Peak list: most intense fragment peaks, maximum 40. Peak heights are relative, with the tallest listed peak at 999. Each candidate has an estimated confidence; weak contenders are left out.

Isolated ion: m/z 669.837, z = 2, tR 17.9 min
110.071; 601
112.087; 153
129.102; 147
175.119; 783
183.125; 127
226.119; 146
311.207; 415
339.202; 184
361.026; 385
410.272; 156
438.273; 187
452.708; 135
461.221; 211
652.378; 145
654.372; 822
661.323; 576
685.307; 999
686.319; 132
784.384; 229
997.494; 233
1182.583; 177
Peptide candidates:
  RANPMDVHVGSR: 99%
Mods: none; Molecular formula: C54H91N21O17S; Monoisotopic mass: 1337.6623 Da; Share of listed intensity explained: 71%; Bonds covered: 6 of 11; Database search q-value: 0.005; Precursor neutral mass: 1337.659 Da
Peak assignments:
110.071; 601 imm. H
112.087; 153 imm. R-NH3
129.102; 147 unassigned
175.119; 783 y1
183.125; 127 unassigned
226.119; 146 unassigned
311.207; 415 unassigned
339.202; 184 unassigned
361.026; 385 unassigned
410.272; 156 unassigned
438.273; 187 unassigned
452.708; 135 b8-NH3++
461.221; 211 b8++
652.378; 145 unassigned
654.372; 822 y6
661.323; 576 p-NH3++
685.307; 999 b6
686.319; 132 unassigned
784.384; 229 b7
997.494; 233 y9
1182.583; 177 y11

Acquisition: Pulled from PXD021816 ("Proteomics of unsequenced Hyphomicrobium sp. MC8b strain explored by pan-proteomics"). The sample was sourced from Hyphomicrobium sp. MC8b. The digest was prepared with trypsin. MS/MS acquired on Q Exactive HF.